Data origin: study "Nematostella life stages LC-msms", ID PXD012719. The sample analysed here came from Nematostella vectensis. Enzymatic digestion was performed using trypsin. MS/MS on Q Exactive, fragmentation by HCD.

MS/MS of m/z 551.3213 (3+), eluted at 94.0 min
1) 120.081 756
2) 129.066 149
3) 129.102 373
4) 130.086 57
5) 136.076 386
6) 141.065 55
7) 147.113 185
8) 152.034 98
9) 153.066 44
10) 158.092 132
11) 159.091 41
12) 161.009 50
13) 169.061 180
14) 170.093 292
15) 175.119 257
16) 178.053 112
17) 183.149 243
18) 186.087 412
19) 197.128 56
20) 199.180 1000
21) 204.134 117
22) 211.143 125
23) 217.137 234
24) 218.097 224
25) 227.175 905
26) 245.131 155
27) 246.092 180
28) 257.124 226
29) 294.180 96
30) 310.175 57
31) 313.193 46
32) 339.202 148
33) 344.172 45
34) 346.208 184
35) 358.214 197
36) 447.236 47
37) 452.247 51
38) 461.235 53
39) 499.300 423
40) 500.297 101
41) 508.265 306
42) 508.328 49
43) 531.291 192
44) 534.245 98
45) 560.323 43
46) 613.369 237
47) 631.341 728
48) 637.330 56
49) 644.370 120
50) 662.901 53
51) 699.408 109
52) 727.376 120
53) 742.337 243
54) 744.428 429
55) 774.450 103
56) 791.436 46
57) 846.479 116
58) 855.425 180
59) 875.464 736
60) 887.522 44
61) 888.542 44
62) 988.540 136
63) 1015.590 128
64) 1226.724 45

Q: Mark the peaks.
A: 129.10 y1-H2O | 130.09 y1-NH3 | 136.08 Imm-Y | 147.11 y1 | 158.09 a2 | 169.06 b2-NH3 | 186.09 b2 | 257.12 b3 | 310.18 y2 | 339.20 int PIQ | 447.24 y3 | 499.30 y8-H2O^2 | 560.32 y4 | 613.37 y10^2 | 662.90 y11^2 | 744.43 b14-H2O^2 | 774.45 y6 | 887.52 y7 | 1015.59 y8

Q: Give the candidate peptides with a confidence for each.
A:
1. GQAAVPIQLTLLHYK (99%)